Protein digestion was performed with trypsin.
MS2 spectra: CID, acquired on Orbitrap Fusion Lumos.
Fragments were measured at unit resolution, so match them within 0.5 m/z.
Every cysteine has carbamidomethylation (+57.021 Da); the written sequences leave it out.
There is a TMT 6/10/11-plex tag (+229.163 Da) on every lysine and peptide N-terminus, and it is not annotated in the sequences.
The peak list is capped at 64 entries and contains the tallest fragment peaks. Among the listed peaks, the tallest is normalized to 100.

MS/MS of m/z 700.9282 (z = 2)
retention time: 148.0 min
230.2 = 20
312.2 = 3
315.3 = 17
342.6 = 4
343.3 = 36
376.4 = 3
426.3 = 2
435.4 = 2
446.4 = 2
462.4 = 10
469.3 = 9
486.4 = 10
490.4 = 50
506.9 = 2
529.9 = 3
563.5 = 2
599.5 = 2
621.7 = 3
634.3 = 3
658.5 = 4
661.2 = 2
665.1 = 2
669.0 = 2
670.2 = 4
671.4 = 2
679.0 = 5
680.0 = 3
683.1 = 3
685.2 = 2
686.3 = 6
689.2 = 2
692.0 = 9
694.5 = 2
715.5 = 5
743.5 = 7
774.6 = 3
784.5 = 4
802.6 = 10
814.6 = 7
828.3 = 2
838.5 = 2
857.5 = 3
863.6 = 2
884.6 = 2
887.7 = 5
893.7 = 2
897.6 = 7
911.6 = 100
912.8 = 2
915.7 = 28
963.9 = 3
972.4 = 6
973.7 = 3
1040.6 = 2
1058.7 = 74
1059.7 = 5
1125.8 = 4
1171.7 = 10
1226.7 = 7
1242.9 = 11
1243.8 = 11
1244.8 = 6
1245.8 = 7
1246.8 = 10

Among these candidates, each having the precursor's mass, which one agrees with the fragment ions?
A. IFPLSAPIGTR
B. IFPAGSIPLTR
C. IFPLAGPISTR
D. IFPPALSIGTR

Answer: B

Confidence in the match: 99%
Ion assignments: 486.4 is y4 | 599.5 is y5 | 743.5 is y7 | 814.6 is y8 | 911.6 is y9 | 1058.7 is y10 | 529.9 is y10^2 | 343.3 is b1 | 490.4 is b2 | 658.5 is b4 | 715.5 is b5 | 802.6 is b6 | 915.7 is b7 | 1125.8 is b9 | 1226.7 is b10 | 469.3 is y4-17 | 893.7 is y9-18 | 1040.6 is y10-18 | 784.5 is b6-18 | 897.6 is b7-18 | 315.3 is a1 | 462.4 is a2 | 774.6 is a6 | 887.7 is a7 | 692.0 is p-18^2 | 912.8 is y9+i | 1059.7 is y10+i